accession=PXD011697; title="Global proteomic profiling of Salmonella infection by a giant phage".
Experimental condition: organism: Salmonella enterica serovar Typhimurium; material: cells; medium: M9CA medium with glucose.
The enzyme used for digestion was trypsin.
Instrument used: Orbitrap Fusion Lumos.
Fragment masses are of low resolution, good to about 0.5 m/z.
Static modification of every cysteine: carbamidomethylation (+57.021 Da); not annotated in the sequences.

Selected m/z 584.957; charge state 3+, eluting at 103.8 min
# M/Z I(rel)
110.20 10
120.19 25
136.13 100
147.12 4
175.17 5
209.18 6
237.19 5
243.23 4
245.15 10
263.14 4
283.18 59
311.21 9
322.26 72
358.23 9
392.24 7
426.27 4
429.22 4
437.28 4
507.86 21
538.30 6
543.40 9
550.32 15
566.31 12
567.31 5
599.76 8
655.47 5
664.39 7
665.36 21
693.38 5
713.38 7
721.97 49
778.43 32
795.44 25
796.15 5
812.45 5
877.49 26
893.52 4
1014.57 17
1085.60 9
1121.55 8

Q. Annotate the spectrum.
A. 110.20 (immonium H) | 120.19 (immonium F) | 136.13 (immonium Y) | 175.17 (y1) | 283.18 (a2) | 311.21 (b2) | 322.26 (y2) | 426.27 (b3) | 437.28 (y3) | 507.86 (y8++) | 543.40 (y9++) | 550.32 (y4) | 599.76 (y10++) | 655.47 (y11-H2O++) | 664.39 (y11++) | 665.36 (y5) | 721.97 (y12++) | 778.43 (y6) | 795.44 (y13++) | 877.49 (y7) | 1014.57 (y8) | 1085.60 (y9)

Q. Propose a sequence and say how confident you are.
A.
* YFDELAHVLDLDFR | very high

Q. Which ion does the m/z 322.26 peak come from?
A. You are looking at y2 at m/z 322.26, which corresponds to the last 2 residues (FR), charge 1+.